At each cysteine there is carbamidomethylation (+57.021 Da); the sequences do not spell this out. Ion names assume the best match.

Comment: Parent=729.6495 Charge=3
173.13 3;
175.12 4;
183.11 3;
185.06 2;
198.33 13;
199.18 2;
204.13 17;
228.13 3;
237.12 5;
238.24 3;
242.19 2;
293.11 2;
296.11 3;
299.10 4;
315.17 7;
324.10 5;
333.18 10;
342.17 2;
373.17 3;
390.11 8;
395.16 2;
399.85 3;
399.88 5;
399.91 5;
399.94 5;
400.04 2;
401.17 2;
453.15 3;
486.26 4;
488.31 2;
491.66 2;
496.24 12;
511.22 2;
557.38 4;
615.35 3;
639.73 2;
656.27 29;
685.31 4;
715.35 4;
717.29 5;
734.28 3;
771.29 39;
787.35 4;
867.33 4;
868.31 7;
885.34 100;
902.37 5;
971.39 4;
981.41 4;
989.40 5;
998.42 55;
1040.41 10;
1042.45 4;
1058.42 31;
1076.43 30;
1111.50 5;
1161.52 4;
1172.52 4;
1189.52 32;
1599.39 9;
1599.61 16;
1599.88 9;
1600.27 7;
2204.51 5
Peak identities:
  204.13 y2
  333.18 y3
  496.24 y4
  656.27 y5
  771.29 y6
  885.34 y7
  998.42 y8
  1111.50 y9
  242.19 b2
  486.26 b4
  787.35 b7
  902.37 b8
  989.40 b9
  1076.43 b10
  1189.52 b11
  315.17 y3-H2O
  867.33 y7-H2O
  868.31 y7-NH3
  971.39 b9-H2O
  1058.42 b10-H2O
  1161.52 a11
  228.13 internal LN
  293.11 internal YE
  296.11 internal CY-CO
  324.10 internal CY
  373.17 internal KED
  390.11 internal NDC
  453.15 internal CYE
Peptide call: IKEDEGDDSSLLNDCYEGK, 99%
Chemical formula: C89H139N23O39S
Monoisotopic mass: 2185.9321 Da
Matched intensity: 73%
Cleavages seen: 13 of 18
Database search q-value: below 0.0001
Source protein: C2H2-type domain-containing protein (A0A5K4F108)
Protein positions: 529-547
Observed mass: 2185.927 Da

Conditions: The origin of the sample is Schistosoma mansoni. Experimental condition: material: esophageal fragment of adult worm; time: adult, 45 days after mouse infection. Digestion: trypsin. Mass spectrometer: Q Exactive HF.